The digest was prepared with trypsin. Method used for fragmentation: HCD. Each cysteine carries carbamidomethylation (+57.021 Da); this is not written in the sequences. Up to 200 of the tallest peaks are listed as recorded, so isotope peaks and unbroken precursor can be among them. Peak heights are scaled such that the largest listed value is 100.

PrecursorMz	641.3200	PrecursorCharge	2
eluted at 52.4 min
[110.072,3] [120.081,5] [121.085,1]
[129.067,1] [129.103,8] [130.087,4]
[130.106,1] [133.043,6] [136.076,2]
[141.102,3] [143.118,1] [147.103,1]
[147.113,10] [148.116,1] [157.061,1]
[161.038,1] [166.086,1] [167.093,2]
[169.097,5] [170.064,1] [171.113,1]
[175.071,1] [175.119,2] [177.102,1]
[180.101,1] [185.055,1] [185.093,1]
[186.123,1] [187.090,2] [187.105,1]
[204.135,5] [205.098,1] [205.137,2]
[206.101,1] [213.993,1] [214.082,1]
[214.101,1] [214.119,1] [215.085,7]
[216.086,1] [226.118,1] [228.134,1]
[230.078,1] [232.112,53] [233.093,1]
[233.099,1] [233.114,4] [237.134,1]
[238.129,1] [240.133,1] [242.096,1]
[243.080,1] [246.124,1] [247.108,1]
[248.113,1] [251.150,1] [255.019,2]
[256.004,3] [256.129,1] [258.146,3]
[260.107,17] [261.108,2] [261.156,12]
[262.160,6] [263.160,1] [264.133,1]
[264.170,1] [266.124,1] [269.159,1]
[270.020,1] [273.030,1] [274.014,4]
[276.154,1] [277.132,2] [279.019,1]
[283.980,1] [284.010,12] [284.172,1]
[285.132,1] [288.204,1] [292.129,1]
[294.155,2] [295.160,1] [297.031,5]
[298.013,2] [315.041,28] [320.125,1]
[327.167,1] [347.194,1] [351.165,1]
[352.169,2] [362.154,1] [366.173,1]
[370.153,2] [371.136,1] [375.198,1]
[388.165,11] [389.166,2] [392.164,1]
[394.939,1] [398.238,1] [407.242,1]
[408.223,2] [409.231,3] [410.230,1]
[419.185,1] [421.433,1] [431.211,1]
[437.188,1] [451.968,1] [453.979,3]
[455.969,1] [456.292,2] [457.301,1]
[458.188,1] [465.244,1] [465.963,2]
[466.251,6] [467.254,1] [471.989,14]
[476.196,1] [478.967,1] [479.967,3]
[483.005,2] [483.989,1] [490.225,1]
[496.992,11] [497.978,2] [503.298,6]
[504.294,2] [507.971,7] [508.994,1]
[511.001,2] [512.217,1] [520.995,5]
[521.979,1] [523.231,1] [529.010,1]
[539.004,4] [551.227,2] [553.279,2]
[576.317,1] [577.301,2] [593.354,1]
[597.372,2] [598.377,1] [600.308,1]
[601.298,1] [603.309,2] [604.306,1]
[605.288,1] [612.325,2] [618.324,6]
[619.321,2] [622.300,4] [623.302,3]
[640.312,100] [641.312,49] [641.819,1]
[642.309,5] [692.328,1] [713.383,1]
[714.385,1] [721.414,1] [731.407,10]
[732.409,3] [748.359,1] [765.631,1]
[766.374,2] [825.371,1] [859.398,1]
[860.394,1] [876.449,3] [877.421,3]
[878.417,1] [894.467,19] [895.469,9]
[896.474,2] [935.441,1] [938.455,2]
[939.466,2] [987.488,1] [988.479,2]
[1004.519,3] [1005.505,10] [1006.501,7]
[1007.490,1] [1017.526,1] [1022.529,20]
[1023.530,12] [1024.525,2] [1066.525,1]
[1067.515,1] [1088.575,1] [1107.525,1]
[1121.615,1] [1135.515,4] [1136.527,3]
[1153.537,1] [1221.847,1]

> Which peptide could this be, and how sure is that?
CVQYLDRAEK
Confidence: very high, 99%

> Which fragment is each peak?
y1 = 147.113, y2 = 276.154, y3 = 347.194, y4 = 503.298, y5 = 618.324, y6 = 731.407, y7 = 894.467, y8 = 1022.529, b2 = 260.107, b3 = 388.165, b4 = 551.227, b7 = 935.441, b9 = 1135.515, y1-H2O = 129.103, y1-NH3 = 130.087, y2-H2O = 258.146, y5-H2O = 600.308, y5-NH3 = 601.298, y6-NH3 = 714.385, y8-H2O = 1004.519, y8-NH3 = 1005.505, b2-H2O = 242.096, b3-H2O = 370.153, b3-NH3 = 371.136, b8-H2O = 988.479, a1 = 133.043, a2 = 232.112, a4 = 523.231, a9 = 1107.525, int(VQ) = 228.134, int(QY-CO) = 264.133, int(QY) = 292.129, Imm-Y = 136.076, y1-H2O iso1 = 130.106, y1 iso1 = 148.116, a2 iso1 = 233.114, b2 iso1 = 261.108, b3 iso1 = 389.166, y6 iso1 = 732.409, y7 iso1 = 895.469, y7 iso2 = 896.474, y8-NH3 iso1 = 1006.501, y8 iso1 = 1023.530, y8 iso2 = 1024.525, b9 iso1 = 1136.527

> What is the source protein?
Vacuolar protein sorting-associated protein 4A (VPS4A, Q9UN37), residues 60 to 69.

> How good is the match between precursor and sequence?
m/z (calc) = 641.3164; error = +5.6 ppm.